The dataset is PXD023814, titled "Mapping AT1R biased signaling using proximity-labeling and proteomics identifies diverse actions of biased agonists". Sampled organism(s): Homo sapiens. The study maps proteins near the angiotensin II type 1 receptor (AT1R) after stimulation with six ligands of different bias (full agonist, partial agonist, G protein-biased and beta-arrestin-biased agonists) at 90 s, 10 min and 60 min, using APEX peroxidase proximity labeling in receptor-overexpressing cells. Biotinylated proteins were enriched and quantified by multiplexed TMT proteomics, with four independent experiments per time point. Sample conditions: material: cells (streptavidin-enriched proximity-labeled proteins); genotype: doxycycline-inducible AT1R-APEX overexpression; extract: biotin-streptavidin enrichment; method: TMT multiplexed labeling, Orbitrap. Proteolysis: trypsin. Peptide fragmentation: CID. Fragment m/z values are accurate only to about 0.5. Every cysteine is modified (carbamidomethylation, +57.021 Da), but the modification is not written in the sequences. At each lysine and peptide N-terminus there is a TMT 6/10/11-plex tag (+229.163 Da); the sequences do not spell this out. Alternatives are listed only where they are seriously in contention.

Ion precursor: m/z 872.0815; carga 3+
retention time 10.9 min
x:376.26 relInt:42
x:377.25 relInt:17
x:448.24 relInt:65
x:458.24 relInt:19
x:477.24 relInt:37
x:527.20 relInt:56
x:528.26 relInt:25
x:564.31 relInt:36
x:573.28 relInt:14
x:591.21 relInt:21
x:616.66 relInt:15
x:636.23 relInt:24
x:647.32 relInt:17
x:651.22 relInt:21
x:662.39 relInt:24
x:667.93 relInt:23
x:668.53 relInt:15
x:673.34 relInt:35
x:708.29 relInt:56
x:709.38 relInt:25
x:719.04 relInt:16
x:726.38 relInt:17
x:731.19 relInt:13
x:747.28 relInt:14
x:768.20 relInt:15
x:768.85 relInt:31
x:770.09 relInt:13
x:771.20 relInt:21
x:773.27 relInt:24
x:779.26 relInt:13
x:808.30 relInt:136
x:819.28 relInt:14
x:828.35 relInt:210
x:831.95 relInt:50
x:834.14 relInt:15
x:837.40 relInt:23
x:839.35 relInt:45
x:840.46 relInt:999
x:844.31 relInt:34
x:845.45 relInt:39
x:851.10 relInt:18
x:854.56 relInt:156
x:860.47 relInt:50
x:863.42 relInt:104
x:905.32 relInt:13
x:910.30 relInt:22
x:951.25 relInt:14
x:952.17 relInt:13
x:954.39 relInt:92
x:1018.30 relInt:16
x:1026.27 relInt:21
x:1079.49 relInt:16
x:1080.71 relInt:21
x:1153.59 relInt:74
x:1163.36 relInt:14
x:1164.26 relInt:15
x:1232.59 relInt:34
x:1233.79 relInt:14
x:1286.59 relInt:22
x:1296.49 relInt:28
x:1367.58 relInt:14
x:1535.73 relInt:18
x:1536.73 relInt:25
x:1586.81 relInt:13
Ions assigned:
mz,ion
828.35,b5-NH3
954.39,b14^2
527.20,b3-NH3
708.29,y5
376.26,y1
845.45,b5
477.24,y2
564.31,y3
528.26,b3-NH3 isotope
709.38,y5 isotope
662.39,b9^2
837.40,y6
651.22,y4
Proposed peptide: EGQWDCSACLVQNEGSSTK
Estimated confidence: 90%
Chemical formula: C102[13C]8H174N28[15N]2O39S2
Bond coverage: 8 of 18
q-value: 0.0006
Source protein: E3 SUMO-protein ligase RanBP2 (RANBP2, P49792)
Protein positions: 1480-1498
Protein's organism: Homo sapiens
Precursor neutral mass: 2613.223 Da
Residues the ladder does not order: E1-D5, C6-C9, L10-N13